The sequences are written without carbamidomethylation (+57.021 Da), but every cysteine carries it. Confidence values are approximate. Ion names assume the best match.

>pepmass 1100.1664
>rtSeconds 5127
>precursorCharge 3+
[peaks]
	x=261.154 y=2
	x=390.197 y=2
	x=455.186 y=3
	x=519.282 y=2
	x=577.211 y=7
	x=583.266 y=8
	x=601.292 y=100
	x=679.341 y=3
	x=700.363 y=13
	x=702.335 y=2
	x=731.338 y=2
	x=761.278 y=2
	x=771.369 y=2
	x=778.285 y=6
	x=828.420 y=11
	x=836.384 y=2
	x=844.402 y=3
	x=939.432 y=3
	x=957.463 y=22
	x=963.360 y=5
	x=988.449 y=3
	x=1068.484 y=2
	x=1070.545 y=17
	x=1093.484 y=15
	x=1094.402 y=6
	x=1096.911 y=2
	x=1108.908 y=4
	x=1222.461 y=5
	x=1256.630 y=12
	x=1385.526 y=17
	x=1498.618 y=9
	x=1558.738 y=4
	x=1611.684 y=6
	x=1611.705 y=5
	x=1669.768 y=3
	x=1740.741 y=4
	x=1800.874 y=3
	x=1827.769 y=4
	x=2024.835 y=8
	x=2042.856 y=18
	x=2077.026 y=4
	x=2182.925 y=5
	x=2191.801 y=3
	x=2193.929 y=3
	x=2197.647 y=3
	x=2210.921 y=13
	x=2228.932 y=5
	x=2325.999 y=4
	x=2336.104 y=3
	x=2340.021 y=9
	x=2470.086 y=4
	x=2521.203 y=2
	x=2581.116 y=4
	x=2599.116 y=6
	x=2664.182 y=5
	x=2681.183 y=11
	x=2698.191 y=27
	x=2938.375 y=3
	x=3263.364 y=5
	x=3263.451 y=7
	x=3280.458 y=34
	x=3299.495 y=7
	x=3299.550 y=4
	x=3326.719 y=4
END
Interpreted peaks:
y2 +NK: 261.154
y3 +E: 390.197
y5 +PN: 601.292
y6 +V: 700.363
y7 +Q: 828.420
y8 +E: 957.463
y9 +I: 1070.545
y10 +W: 1256.630
y11++ +T: 679.341
y13 +SN: 1558.738
y14++ +E: 844.402
y15 +L: 1800.874
y17 +YL: 2077.026
y19 +MQ: 2336.104
y21 +GQ: 2521.203
y25: 2938.375
b6: 577.211
b8 +SN: 778.285
b10 +GQ: 963.360
b11 +M: 1094.402
b12 +Q: 1222.461
b13 +Y: 1385.526
b14 +L: 1498.618
b15 +L: 1611.705
b16 +E: 1740.741
b17 +S: 1827.769
b19 +NT: 2042.856
b20 +W: 2228.932
b23 +IEQ: 2599.116
b24 +V: 2698.191
y13-NH3++: 771.369
y14-H2O: 1669.768
b19-H2O: 2024.835
b20-H2O: 2210.921
b23-H2O: 2581.116
b24-NH3: 2681.183
int. PNEN: 455.186
int. YLLE: 519.282
Putative IDs: {"DGSTTDSNGQMQYLLESNTWIEQVPNENK": "99%"}
Mods: none; Precursor mass error: +1.3 ppm; Explained intensity: 71%; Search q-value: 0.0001; Stretches of unproven order: D1-T4, T5-D6, S7-N8, G9-Q10, P25-N26, N28-K29

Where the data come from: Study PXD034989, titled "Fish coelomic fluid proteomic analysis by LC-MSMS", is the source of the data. The study characterises the proteome of rainbow trout coelomic fluid and looks for proteins that explain why salmonid eggs stay viable after ovulation. Coelomic fluid from three salmonid species was compared with ovarian fluid from non-salmonid fishes. Rainbow trout coelomic fluid was also fractionated by gel filtration and anion exchange, and the fractions that preserved egg viability were analysed. Protein digestion was performed with trypsin. The spectra were recorded on timsTOF Pro.